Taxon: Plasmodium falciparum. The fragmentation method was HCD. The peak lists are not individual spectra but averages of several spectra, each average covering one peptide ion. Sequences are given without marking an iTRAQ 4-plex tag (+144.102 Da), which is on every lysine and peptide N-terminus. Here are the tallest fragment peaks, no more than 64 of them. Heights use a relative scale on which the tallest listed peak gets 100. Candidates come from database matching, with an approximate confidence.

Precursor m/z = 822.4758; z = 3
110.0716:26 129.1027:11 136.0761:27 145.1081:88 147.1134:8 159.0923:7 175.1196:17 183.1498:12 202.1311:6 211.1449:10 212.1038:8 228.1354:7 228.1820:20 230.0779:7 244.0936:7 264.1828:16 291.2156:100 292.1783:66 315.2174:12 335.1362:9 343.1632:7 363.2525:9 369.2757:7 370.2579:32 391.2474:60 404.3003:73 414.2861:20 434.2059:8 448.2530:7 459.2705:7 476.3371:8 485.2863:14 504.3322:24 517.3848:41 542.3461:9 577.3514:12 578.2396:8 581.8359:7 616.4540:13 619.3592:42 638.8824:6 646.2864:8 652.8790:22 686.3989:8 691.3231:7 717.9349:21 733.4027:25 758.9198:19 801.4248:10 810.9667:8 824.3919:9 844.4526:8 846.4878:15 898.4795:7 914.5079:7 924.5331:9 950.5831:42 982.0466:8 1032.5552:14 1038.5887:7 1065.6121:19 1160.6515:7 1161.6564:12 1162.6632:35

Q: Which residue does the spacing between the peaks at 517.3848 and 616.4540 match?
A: Between the peaks lies a gap of 99.0692, matching valine (V), for which the residue mass is 99.0684.

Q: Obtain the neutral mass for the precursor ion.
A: From (m/z − 1.00728) × 3 we get 2464.406 Da.

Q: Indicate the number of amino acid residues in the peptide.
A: Residue count: 18.

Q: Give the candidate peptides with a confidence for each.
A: FVIDNLADKPNGNYVILK (99%)

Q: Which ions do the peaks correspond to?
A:
- 291.2156: y1 +K
- 404.3003: y2 +L
- 517.3848: y3 +I
- 616.4540: y4 +V
- 950.5831: y7 +GNY
- 292.1783: b1 +F
- 391.2474: b2 +V
- 504.3322: b3 +I
- 619.3592: b4 +D
- 733.4027: b5 +N
- 846.4878: b6 +L
- 1032.5552: b8 +AD
- 652.8790: b9++ +K
- 264.1828: a1
- 363.2525: a2
- 476.3371: a3
- 212.1038: PN internal
- 228.1354: NL internal
- 230.0779: DN internal
- 335.1362: GNY internal
- 343.1632: IDN internal
- 370.2579: KP internal
- 434.2059: GNYV internal
- 459.2705: ADK internal
- 485.2863: DKP internal
- 136.0761: immonium Y
- 145.1081: tag ion

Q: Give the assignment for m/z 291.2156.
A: m/z 291.2156 represents y1, namely the last residue (K), charge 1+.